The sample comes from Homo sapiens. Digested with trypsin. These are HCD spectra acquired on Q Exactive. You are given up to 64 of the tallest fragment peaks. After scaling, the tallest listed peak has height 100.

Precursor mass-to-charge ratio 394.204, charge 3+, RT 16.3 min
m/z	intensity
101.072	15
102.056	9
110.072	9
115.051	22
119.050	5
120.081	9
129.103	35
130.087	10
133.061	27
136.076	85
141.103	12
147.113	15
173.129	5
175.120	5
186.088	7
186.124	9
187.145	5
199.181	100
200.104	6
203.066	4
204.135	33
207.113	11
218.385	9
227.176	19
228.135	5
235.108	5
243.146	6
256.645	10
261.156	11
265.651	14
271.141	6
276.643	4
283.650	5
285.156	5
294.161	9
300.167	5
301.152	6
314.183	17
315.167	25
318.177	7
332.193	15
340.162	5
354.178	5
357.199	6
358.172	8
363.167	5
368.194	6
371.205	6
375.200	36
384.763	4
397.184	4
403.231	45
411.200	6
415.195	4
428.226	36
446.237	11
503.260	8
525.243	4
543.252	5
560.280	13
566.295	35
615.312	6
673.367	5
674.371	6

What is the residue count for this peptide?
10 residues.

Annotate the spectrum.
101.072  imm Q
129.103  y1-H2O+
130.087  y1-NH3+
136.076  imm Y
147.113  y1+
186.124  y2-H2O+
204.135  y2+
283.650  y5++
300.167  b2+
314.183  y3-H2O+
315.167  y3-NH3+
332.193  y3+
363.167  int YAQ
375.200  y7-NH3++
397.184  b3-H2O+
403.231  y4+
415.195  b3+
566.295  y5+
615.312  b5+

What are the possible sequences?
GK(+114.04)DSLYAQGK 0.99

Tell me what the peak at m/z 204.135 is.
For m/z 204.135, the assignment is y2+: the last 2 residues (GK), charge 1+.

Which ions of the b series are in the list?
b2, b3 and b5.